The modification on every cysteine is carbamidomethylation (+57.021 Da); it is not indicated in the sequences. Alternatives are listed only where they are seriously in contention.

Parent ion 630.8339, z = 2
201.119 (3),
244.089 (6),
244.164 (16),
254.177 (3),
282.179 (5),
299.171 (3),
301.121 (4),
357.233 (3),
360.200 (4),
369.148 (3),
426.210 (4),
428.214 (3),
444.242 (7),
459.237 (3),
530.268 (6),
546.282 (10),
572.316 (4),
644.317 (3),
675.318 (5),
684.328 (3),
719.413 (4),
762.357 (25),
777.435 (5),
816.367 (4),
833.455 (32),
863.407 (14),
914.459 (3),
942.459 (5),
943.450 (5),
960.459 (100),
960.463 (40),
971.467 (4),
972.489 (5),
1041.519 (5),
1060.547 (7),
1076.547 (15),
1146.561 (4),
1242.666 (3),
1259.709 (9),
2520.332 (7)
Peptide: ALNEGGFQSLPK
Estimated probability: 90%
PTMs: none; Calculated monoisotopic mass: 1259.6510 Da; Share of listed intensity explained: 20%; Bonds covered: 5 of 11; Species: Xenopus laevis; Observed mass: 1259.653 Da; Order not fixed by the main ion series: A1-L2, F7-L10, P11-K12
What each peak is:
- 244.164: y2
- 719.413: y6
- 833.455: y8
- 1076.547: y10
- 299.171: b3
- 428.214: b4
- 530.268: y10-NH3²⁺

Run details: The specimen is from Xenopus laevis. Conditions of this sample: material: chromatin immunoprecipitate from sperm nuclei replicated in egg extract; extract: formaldehyde cross-linked chromatin immunoprecipitation, in-gel tryptic digest. Proteins were proteolysed with trypsin. Mass spectrometer: TripleTOF 4600.